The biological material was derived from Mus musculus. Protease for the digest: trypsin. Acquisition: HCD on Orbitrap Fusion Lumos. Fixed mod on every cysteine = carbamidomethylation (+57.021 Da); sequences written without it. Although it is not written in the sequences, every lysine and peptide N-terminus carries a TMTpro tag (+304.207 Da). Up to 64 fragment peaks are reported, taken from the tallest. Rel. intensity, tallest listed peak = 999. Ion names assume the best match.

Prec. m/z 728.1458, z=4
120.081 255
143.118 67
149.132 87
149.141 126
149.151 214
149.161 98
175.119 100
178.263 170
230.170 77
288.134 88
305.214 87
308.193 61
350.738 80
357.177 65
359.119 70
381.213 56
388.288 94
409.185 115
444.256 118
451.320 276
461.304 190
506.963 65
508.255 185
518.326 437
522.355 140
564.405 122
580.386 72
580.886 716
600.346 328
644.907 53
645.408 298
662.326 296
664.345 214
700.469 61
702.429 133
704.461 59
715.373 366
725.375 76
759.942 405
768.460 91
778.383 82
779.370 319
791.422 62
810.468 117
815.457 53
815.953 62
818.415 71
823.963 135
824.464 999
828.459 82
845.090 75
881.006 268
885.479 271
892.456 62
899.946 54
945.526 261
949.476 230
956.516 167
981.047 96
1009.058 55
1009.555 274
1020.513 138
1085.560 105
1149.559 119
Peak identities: 824.464: b10(2+), 580.886: b6(2+), 518.326: b3, 759.942: b9(2+), 715.373: y7-64, 600.346: y6-64, 779.370: y7, 645.408: b7(2+), 1009.555: b14(2+), 885.479: y9-64, 881.006: b11(2+), 945.526: b12(2+), 949.476: y9, 664.345: y6, 461.304: b2, 508.255: y4, 956.516: y10-64, 1020.513: y10, 702.429: b8(2+), 1149.559: y11, 444.256: y4-64, 409.185: y3, 1085.560: y11-64, 175.119: y1, 981.047: b13(2+), 305.214: whole tag, 828.459: y8-64, 359.119: int. END, 357.177: int. AGID, 791.422: int. KEND, 815.953: b10-17(2+), 892.456: y8, 700.469: int. GPIK, 815.457: b10-18(2+)
Candidates, best first:
1. GVGPIKENDEIEAGIDGVVSM[+15.9949]R - very strong
Formula: C112[13C]14H211N29[15N]4O42S
Theoretical neutral mass: 2908.5461 Da
Mass error: +2.7 ppm
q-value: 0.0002
From protein: Oxaloacetate tautomerase FAHD1, mitochondrial (Fahd1, Q8R0F8)
Location: 192-213
Species: Mus musculus
Precursor neutral mass: 2908.554 Da
Order not shown by the fragments: G1-V2, P4-K6, G17-V18, S20-M21